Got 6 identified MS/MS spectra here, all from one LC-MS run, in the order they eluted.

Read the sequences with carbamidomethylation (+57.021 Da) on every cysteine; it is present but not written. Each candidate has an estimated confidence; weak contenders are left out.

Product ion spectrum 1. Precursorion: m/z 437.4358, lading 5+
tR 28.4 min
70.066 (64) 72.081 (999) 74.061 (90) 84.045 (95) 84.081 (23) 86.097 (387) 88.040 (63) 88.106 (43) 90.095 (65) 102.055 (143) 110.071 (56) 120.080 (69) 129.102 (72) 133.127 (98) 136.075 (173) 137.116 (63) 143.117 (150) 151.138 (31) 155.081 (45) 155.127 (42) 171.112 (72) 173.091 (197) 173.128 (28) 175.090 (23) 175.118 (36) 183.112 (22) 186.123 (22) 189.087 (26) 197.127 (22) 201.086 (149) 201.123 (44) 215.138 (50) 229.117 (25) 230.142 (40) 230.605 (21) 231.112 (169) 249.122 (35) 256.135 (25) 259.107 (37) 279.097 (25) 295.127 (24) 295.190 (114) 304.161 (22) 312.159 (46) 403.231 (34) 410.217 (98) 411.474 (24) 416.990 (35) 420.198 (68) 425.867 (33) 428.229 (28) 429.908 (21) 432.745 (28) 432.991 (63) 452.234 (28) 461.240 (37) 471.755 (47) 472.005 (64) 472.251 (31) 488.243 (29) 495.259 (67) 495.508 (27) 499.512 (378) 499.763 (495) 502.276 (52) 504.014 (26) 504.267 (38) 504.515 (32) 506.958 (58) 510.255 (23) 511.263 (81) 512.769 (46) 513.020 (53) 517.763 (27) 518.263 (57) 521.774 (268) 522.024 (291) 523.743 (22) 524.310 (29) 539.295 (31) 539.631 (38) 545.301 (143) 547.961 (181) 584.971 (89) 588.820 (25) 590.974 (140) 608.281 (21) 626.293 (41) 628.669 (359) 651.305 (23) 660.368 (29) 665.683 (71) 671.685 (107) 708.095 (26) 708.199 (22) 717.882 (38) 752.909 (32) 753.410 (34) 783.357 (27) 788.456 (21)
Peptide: VAEIEHAEKEKMKEKVER
Probability: 0.99
Elemental formula: C93H159N27O31S
Source protein: T-complex protein 1 subunit beta (CCT2, P78371)
Protein positions: 264-281
Order not shown by the fragments: V1-A2, A7-K9, K11-M12, E14-K15
Ions assigned: 175.12 -> y1, 304.16 -> y2, 403.23 -> y3, 660.37 -> y5, 788.46 -> y6, 524.31 -> y8(2+), 588.82 -> y9(2+), 752.91 -> y12(2+), 502.28 -> y12(3+), 547.96 -> y13(3+), 590.97 -> y14(3+), 628.67 -> y15(3+), 671.69 -> y16(3+), 171.11 -> b2, 504.27 -> b9(2+), 495.26 -> b9-18(2+), 143.12 -> a2, 72.08 -> immonium V, 84.05 -> immonium E-18, 84.08 -> immonium K-17, 86.10 -> immonium L/I, 102.06 -> immonium E, 110.07 -> immonium H, 753.41 -> y12(2+) iso1

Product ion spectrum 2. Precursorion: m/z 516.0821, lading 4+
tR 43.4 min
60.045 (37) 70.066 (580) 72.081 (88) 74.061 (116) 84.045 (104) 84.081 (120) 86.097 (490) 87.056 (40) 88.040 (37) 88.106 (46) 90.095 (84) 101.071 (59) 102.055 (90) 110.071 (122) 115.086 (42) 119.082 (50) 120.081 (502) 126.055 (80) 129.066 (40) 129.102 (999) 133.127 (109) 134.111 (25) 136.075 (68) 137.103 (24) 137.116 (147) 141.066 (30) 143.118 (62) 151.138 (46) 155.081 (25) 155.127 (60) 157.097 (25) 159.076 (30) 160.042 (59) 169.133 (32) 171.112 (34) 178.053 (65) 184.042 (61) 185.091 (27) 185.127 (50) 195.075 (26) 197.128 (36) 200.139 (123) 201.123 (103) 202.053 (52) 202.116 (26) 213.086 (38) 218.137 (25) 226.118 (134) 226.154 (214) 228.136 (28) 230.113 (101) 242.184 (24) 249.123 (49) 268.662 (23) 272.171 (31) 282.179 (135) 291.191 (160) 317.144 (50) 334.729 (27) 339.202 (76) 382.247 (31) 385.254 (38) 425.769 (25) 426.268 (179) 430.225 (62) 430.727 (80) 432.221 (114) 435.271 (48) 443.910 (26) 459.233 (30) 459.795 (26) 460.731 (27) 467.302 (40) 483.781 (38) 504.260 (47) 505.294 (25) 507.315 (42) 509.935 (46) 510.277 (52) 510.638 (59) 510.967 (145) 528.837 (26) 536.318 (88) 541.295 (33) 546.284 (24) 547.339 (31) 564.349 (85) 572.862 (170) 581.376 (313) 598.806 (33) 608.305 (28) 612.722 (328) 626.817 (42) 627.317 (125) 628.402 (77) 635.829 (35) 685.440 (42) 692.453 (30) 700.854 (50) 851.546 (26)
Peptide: PKPQLKPKPPVAAKPVIPR
Probability: 0.90
Elemental formula: C98H169N27O21
Source protein: HCLS1-binding protein 3 (HS1BP3, Q53T59)
Protein positions: 324-342
Order not shown by the fragments: P1-K2, P3-L5, P7-K8, P9-V11, A12-K14, P15-V16, P18-R19
Ions assigned: 272.17 -> y2, 385.25 -> y3, 581.38 -> y5, 291.19 -> y5(2+), 851.55 -> y8, 572.86 -> y11(2+), 382.25 -> y11(3+), 685.44 -> y13(2+), 612.72 -> y17(3+), 459.80 -> y17(4+), 226.15 -> b2, 564.35 -> b5, 467.30 -> y4-17, 628.40 -> y12-17(2+), 547.34 -> b10-18(2+), 339.20 -> int PQL, 70.07 -> immonium P, 72.08 -> immonium V, 84.05 -> immonium Q-17, 84.08 -> immonium K-17, 86.10 -> immonium L/I, 101.07 -> immonium Q

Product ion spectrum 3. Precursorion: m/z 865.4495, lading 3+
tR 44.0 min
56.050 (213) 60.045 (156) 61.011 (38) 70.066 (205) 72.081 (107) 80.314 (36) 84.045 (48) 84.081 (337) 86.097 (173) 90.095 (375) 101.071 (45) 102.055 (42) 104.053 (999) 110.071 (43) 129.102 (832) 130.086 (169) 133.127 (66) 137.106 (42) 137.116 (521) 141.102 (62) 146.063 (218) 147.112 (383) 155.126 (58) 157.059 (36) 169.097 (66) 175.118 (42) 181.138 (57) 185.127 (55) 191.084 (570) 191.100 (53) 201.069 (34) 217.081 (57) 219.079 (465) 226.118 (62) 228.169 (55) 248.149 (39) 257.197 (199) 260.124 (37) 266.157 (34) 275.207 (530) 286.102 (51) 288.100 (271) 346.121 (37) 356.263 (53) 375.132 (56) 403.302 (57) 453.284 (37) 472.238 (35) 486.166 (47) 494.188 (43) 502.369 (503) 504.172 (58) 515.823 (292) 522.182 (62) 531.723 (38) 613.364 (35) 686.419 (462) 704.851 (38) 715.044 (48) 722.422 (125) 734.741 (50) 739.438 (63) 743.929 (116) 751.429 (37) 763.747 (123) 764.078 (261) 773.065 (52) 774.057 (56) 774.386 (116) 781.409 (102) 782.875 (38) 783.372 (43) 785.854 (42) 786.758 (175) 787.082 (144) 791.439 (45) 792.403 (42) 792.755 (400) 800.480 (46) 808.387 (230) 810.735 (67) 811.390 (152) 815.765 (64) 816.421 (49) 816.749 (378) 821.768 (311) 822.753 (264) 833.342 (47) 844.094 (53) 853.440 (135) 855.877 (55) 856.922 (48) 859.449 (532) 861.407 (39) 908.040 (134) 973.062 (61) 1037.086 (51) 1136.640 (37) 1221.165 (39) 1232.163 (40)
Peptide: MSSSEEESKIDLLDRKEDVKKK
Probability: 0.99
Elemental formula: C108H188N30O41S
Source protein: Tyrosine--tRNA ligase, cytoplasmic (YARS1, P54577)
Protein positions: 223-244
Order not shown by the fragments: S4-E5, S8-K9, L12-D14, R15-D18
Ions assigned: 147.11 -> y1, 275.21 -> y2, 403.30 -> y3, 502.37 -> y4, 515.82 -> y8(2+), 686.42 -> y11(2+), 743.93 -> y12(2+), 800.48 -> y13(2+), 908.04 -> y15(2+), 1037.09 -> y17(2+), 763.75 -> y19(3+), 792.76 -> y20(3+), 1232.16 -> y21(2+), 821.77 -> y21(3+), 219.08 -> b2, 522.18 -> b5, 129.10 -> y1-18, 130.09 -> y1-17, 257.20 -> y2-18, 201.07 -> b2-18, 288.10 -> b3-18, 375.13 -> b4-18, 504.17 -> b5-18, 191.08 -> a2, 494.19 -> a5, 859.45 -> precursor-18(3+), 217.08 -> int SE, 228.17 -> int VK, 346.12 -> int SEE, 356.26 -> int VKK, 472.24 -> int KEDV, 60.05 -> immonium S, 72.08 -> immonium V, 84.05 -> immonium E-18, 84.08 -> immonium K-17, 86.10 -> immonium L/I, 102.06 -> immonium E, 104.05 -> immonium M, 764.08 -> y19(3+) iso1

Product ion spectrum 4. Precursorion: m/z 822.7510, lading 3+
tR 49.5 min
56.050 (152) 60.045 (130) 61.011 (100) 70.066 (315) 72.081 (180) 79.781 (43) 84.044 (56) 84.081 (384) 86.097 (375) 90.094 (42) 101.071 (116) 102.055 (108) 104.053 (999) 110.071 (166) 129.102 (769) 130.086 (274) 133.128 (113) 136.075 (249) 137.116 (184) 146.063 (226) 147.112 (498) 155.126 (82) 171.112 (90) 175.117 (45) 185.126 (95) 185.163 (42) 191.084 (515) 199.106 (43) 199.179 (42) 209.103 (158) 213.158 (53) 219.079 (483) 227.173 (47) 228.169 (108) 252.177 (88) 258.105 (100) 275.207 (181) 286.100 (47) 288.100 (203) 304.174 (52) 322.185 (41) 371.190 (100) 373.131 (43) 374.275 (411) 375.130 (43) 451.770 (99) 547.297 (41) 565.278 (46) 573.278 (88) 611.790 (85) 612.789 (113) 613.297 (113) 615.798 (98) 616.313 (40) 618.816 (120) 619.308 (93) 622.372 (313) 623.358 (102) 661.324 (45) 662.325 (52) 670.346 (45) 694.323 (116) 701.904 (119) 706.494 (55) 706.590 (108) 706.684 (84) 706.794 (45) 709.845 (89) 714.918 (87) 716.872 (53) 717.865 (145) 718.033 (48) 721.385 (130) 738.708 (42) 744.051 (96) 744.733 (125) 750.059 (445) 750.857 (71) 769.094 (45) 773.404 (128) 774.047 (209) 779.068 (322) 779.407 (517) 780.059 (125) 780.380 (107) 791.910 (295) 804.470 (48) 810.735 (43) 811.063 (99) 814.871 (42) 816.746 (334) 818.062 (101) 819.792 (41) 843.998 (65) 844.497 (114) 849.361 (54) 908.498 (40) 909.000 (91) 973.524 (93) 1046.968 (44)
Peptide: MSSSEEESKIDLLDRKEDVKK
Probability: 0.90
Elemental formula: C102H176N28O40S
Source protein: Tyrosine--tRNA ligase, cytoplasmic (YARS1, P54577)
Protein positions: 223-243
Order not shown by the fragments: S3-E7, S8-D11, L12-D14, R15-D18
Ions assigned: 147.11 -> y1, 275.21 -> y2, 374.28 -> y3, 451.77 -> y7(2+), 622.37 -> y10(2+), 844.00 -> y14(2+), 750.06 -> y19(3+), 779.07 -> y20(3+), 219.08 -> b2, 129.10 -> y1-18, 130.09 -> y1-17, 288.10 -> b3-18, 375.13 -> b4-18, 191.08 -> a2, 816.75 -> precursor-18(3+), 60.05 -> immonium S, 72.08 -> immonium V, 84.04 -> immonium E-18, 84.08 -> immonium K-17, 86.10 -> immonium L/I, 102.06 -> immonium E, 104.05 -> immonium M, 779.41 -> y20(3+) iso1, 844.50 -> y14(2+) iso1

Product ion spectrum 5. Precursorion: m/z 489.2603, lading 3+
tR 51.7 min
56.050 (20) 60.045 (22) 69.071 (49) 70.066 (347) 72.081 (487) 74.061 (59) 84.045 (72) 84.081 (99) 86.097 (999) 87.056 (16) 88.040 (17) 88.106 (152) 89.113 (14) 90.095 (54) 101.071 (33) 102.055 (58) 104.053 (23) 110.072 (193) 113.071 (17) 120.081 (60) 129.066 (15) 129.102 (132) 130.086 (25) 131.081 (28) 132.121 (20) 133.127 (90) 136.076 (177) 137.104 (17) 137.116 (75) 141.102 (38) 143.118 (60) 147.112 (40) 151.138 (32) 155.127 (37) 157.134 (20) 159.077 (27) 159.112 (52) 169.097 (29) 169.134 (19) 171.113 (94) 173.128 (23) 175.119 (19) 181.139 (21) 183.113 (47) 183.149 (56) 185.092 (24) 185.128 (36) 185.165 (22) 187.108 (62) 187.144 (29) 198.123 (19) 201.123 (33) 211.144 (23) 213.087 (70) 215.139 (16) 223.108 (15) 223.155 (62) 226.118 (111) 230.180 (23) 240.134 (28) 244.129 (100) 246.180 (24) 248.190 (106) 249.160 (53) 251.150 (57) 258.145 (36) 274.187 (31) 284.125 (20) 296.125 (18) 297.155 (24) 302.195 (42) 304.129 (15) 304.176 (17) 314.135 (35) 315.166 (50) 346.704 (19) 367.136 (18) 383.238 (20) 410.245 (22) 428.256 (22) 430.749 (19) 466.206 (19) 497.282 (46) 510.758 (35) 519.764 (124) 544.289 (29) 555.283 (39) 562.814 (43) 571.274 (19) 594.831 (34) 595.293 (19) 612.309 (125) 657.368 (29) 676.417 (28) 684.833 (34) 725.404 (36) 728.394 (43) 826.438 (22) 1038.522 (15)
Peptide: IGSVAPDTIN(+0.98)NHVK
Probability: 0.95
Elemental formula: C63H104N18O22
Source protein: Nuclear receptor-binding protein (NRBP1, Q9UHY1)
Protein positions: 218-231
Order not shown by the fragments: I1-G2, P6-D7
Ions assigned: 147.11 -> y1, 74.06 -> y1(2+), 246.18 -> y2, 383.24 -> y3, 497.28 -> y4, 612.31 -> y5, 725.40 -> y6, 826.44 -> y7, 1038.52 -> y9, 519.76 -> y9(2+), 555.28 -> y10(2+), 171.11 -> b2, 258.15 -> b3, 428.26 -> b5, 129.10 -> y1-18, 130.09 -> y1-17, 595.29 -> y5-17, 510.76 -> y9-18(2+), 240.13 -> b3-18, 410.25 -> b5-18, 143.12 -> a2, 141.10 -> int AP-28, 159.11 -> int SV-28, 169.10 -> int AP, 185.09 -> int PD-28, 187.11 -> int SV, 187.14 -> int TI-28, 213.09 -> int PD, 215.14 -> int TI, 226.12 -> int GSV-18, 244.13 -> int GSV, 284.13 -> int APD, 296.13 -> int PDT-18, 314.14 -> int PDT, 315.17 -> int GSVA, 367.14 -> int N(+0.98)NH, 466.21 -> int N(+0.98)NHV, 60.05 -> immonium S, 70.07 -> immonium P, 72.08 -> immonium V, 84.08 -> immonium K-17, 86.10 -> immonium L/I, 87.06 -> immonium N, 88.04 -> immonium D, 110.07 -> immonium H

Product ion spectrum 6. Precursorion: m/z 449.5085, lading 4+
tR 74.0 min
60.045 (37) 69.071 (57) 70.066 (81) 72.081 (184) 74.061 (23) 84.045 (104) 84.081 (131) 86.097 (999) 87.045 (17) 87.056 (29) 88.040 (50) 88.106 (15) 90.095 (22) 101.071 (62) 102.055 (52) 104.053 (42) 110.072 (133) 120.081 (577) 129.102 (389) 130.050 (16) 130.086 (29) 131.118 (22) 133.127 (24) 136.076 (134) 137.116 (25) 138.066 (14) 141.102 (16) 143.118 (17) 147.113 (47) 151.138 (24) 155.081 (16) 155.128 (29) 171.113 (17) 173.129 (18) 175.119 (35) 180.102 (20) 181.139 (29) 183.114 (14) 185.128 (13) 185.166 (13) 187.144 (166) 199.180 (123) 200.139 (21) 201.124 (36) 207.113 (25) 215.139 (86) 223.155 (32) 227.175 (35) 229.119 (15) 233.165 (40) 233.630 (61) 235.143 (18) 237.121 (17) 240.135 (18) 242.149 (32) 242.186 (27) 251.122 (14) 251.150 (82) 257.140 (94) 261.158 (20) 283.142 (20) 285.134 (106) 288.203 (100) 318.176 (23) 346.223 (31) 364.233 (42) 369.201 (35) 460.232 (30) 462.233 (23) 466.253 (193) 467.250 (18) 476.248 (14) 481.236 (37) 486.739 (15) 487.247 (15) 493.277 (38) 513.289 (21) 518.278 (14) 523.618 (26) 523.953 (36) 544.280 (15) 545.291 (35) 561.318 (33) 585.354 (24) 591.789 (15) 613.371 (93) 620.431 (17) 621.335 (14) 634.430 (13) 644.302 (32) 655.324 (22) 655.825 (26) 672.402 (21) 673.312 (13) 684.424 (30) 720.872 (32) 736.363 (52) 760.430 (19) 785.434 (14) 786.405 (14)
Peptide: ILKLQQVAEKYYGNK
Probability: 0.99
Elemental formula: C83H135N21O23
Source protein: UDP-N-acetylhexosamine pyrophosphorylase (UAP1, Q16222)
Protein positions: 143-157
Order not shown by the fragments: L4-V7, A8-K10
Ions assigned: 147.11 -> y1, 74.06 -> y1(2+), 261.16 -> y2, 318.18 -> y3, 481.24 -> y4, 644.30 -> y5, 486.74 -> y8(2+), 720.87 -> y12(2+), 523.62 -> y13(3+), 561.32 -> y14(3+), 227.18 -> b2, 493.28 -> b12(3+), 129.10 -> y1-18, 130.09 -> y1-17, 591.79 -> y10-17(2+), 655.32 -> y11-18(2+), 655.83 -> y11-17(2+), 199.18 -> a2, 72.08 -> immonium V, 84.05 -> immonium E-18, 84.08 -> immonium K-17, 86.10 -> immonium L/I, 87.06 -> immonium N, 101.07 -> immonium Q, 102.06 -> immonium E, 136.08 -> immonium Y, 523.95 -> y13(3+) iso1

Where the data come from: Species of origin: Homo sapiens. Recorded for this sample: strain: U2OS; material: cells; extract: cytosolic fraction; method: SILAC labelling, Q Exactive. Peptides were produced with trypsin as the protease. Fragmentation was done with HCD.